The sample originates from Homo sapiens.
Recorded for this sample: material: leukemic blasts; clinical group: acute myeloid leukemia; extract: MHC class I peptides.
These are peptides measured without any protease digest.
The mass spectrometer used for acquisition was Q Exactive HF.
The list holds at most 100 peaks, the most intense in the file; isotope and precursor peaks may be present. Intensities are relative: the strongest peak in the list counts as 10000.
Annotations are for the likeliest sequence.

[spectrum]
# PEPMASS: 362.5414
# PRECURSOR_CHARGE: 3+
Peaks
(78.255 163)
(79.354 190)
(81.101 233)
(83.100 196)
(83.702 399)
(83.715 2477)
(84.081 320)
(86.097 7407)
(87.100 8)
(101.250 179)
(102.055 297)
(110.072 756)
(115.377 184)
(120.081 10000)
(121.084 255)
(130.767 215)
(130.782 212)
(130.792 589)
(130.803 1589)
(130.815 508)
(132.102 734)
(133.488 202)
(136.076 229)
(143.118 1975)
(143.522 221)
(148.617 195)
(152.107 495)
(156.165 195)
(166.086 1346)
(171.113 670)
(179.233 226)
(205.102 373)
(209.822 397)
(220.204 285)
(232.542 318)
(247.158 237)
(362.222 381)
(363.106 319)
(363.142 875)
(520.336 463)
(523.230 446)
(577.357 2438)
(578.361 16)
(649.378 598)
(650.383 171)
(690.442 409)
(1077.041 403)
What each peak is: 166.086 y1 +F, 171.113 b2 +AV, 577.357 b5 +LRH, 690.442 b6 +L, 143.118 a2, 520.336 int. LRHL, 86.097 L/I immonium, 102.055 E immonium, 110.072 H immonium, 120.081 F immonium, 87.100 L/I immonium isotope, 121.084 F immonium isotope, 578.361 b5 isotope
Potential peptides: {"AVLRHLETF": "good, 95%"}
Monoisotopic mass: 1084.6029 Da; Mass error: -0.5 ppm; Share of listed intensity explained: 64%; Bond coverage: 4 of 8; Species: Homo sapiens; Residues whose order the peaks leave open: A1-V2, L3-H5, E7-T8